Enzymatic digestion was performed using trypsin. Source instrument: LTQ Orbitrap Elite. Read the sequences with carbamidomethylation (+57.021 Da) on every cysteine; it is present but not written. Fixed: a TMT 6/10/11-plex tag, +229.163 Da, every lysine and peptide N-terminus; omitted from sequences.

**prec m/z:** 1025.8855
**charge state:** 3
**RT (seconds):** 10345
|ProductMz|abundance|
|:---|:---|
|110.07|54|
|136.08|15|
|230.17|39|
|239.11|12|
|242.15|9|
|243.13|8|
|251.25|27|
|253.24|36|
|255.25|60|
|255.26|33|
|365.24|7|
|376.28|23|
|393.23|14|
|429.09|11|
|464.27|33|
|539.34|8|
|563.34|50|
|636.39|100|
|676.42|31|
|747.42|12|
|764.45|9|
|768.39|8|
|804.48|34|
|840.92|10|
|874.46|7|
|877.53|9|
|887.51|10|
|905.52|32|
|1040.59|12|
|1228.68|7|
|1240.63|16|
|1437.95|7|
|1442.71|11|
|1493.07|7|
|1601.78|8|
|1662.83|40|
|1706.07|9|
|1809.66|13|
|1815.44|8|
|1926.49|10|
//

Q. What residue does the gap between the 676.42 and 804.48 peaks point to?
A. Between the peaks lies a gap of 128.06, matching glutamine (Q), for which the residue mass is 128.06.

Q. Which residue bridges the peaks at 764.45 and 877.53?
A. The distance between the peaks is 113.08, which fits the residue mass of leucine or isoleucine (L/I), 113.08.

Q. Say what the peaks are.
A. y1 (376.28); y2 (539.34); y3 (636.39); y4 (764.45); y5 (877.53); y6 (1040.59); b1 (393.23); b2 (464.27); b3 (563.34); b4 (676.42); b5 (804.48); b6 (905.52); b9 (1240.63); b13++ (840.92); y4-NH3 (747.42); b6-H2O (887.51); b13-H2O (1662.83); a1 (365.24); internal TH (239.11); internal IQ (242.15); internal IE (243.13); imm(H) (110.07); imm(Y) (136.08); whole tag (230.17)

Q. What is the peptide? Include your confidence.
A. YAVIQTYGDTTHTLIEYLQPYK
Chance of being right: 0.99
Runners-up: none found

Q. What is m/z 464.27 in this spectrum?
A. m/z: 464.27 | Ion: b2 | Description: the first 2 residues (YA), charge 1+